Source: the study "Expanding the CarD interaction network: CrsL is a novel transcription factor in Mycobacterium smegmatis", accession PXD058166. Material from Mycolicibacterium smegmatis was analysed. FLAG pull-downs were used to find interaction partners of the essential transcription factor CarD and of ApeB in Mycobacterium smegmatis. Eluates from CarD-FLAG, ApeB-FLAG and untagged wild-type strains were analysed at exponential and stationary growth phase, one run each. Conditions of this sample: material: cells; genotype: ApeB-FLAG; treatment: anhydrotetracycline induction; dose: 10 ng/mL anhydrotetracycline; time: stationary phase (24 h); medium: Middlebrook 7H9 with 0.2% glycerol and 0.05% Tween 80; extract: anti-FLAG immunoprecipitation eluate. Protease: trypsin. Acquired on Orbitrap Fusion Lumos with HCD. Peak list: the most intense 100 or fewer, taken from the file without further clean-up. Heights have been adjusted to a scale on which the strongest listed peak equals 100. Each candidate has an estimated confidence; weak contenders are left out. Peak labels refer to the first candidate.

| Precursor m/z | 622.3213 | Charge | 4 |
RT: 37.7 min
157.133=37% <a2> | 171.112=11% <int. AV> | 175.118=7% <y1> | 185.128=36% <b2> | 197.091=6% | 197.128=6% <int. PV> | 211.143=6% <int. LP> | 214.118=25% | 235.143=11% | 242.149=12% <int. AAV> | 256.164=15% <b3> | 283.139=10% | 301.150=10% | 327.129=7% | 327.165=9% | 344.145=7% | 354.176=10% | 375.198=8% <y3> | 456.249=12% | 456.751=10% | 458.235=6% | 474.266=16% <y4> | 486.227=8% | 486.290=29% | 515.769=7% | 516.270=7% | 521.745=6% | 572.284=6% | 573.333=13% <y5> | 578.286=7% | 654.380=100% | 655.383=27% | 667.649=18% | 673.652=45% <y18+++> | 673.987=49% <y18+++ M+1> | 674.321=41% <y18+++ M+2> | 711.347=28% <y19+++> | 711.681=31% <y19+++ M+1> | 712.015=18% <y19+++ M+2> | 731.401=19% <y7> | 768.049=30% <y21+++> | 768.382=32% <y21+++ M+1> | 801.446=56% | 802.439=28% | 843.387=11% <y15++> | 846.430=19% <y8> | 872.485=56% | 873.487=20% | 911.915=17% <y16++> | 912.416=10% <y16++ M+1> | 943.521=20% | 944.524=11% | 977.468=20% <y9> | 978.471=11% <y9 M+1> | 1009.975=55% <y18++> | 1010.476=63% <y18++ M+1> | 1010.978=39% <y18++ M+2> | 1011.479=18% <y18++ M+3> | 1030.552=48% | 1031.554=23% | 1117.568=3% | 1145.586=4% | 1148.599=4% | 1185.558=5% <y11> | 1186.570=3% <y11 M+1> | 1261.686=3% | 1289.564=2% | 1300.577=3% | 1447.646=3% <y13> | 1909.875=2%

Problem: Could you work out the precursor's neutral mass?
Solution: 2485.256 Da. Working: subtract the proton mass 1.00728 from the m/z, then multiply by 4.

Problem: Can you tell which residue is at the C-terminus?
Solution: R, that is, arginine.

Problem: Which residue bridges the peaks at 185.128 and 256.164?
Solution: Gap 71.036: alanine (A), residue mass 71.037.

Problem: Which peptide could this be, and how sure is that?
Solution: LAAVLPVHTHFDHAMDSAVVAER (99%)

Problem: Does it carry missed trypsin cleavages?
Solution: There are none.

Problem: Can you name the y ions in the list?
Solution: y1, y3, y4, y5, y7, y8, y9, y11, y13, y15, y16, y18, y19 and y21.

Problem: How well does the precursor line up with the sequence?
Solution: Referenced to the computed m/z of 622.3207, the error is +1.0 ppm.

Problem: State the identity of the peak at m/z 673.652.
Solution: m/z 673.652 represents y18+++, namely the last 18 residues (PVHTHFDHAMDSAVVAER), charge 3+.